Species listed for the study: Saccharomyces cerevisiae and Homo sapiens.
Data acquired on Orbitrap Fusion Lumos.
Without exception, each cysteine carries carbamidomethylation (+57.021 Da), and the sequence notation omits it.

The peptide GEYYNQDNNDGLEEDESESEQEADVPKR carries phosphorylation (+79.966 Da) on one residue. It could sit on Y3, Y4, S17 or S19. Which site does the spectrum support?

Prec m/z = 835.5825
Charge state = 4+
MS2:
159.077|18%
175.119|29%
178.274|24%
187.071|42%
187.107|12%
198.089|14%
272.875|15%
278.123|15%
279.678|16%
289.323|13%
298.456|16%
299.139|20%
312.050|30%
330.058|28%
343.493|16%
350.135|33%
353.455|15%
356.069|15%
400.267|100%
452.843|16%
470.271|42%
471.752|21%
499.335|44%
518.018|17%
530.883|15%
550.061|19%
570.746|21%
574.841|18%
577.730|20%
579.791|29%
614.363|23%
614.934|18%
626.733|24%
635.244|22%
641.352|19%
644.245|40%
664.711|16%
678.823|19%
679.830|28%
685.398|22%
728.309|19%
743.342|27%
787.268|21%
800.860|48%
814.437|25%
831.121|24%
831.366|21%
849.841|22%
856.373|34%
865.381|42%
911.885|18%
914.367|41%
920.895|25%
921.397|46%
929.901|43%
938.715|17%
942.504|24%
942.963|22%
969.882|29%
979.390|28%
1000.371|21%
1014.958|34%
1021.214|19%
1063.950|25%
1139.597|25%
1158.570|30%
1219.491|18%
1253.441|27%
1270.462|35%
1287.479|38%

A fit to y10^2+ at 579.791 and y10 at 1158.570 is obtained with S17 and not with S19. ion(s): y15^2+ at 914.367, y18^2+ at 1063.950 and b11 at 1270.462 | fits: S17 | does not fit: Y4. Localization to S17 is in line with b3 at 350.135, y15^2+ at 914.367 and b11 at 1270.462; localization to Y3 is not. The site is S17, and the peptide is written GEYYNQDNNDGLEEDES(ph)ESEQEADVPKR.

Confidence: very strong
Peaks accounted for: 159.077 is a2; 175.119 is y1; 187.071 is b2; 350.135 is b3; 400.267 is y3; 471.752 is y8^2+; 499.335 is y4; 579.791 is y10^2+; 614.363 is y5; 678.823 is y12-98^2+; 685.398 is y6; 743.342 is y13-98^2+; 800.860 is y14-98^2+; 814.437 is y7; 849.841 is y14^2+; 865.381 is y15-98^2+; 914.367 is y15^2+; 929.901 is y16-98^2+; 942.504 is y8; 969.882 is y16-18^2+; 1014.958 is y18-98^2+; 1063.950 is y18^2+; 1158.570 is y10; 1253.441 is b11-17; 1270.462 is b11